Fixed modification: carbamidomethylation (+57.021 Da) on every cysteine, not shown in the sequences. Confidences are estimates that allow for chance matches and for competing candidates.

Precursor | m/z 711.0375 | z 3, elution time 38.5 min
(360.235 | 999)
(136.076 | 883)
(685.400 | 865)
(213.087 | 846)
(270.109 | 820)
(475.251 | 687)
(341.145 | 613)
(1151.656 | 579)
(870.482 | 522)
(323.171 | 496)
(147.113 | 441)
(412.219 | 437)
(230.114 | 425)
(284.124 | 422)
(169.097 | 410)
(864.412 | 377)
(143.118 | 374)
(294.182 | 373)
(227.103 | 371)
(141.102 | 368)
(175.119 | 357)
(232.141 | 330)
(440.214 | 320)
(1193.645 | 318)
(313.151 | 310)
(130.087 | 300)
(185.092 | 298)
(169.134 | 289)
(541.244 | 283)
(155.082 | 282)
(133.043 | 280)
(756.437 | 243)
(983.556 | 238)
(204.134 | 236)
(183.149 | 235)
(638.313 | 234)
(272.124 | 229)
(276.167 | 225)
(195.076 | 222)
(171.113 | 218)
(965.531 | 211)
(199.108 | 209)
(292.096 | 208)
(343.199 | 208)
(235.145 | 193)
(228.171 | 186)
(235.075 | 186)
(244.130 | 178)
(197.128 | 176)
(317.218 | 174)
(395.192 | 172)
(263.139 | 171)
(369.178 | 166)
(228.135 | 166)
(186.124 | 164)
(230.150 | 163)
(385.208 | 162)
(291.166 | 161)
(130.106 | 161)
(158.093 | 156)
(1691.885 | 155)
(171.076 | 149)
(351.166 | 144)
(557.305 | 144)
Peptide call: VGPDAPPVSCPALNAPLDGRK (0.90)
PTMs: only the fixed ones; Precursor mass error: +0.7 ppm; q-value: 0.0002; From protein: Fibulin-7 (FBLN7, F6WD07); Residues: 99-119; Species: Equus caballus
Matched peaks:
| m/z | ion |
|---|---|
| 360.235 | y3 |
| 685.400 | y6 |
| 270.109 | int(GPD) |
| 341.145 | int(GPDA) |
| 1151.656 | y11 |
| 870.482 | y8 |
| 147.113 | y1 |
| 412.219 | a5 |
| 284.124 | int(PDA) |
| 294.182 | int(PPV) |
| 440.214 | b5 |
| 130.087 | y1-NH3 |
| 541.244 | int(PPVSC) |
| 133.043 | imm C(cam) |
| 756.437 | y7 |
| 983.556 | y9 |
| 343.199 | y6++ |
| 369.178 | b4 |
| 1691.885 | y16 |
| 351.166 | b4-H2O |
Likely co-fragmented peptide: TQSM[Oxidation]GLGSDGFTDSHHFGVPEYPSSGK (4+, m/z 711.07): y2 204.134, b2 230.114, y3 291.166, y5 475.251, y6 638.313, y8 864.412

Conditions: In terms of species, the sample is from Equus caballus. The proteins had been digested by trypsin. Mass spectrometer used: Q Exactive.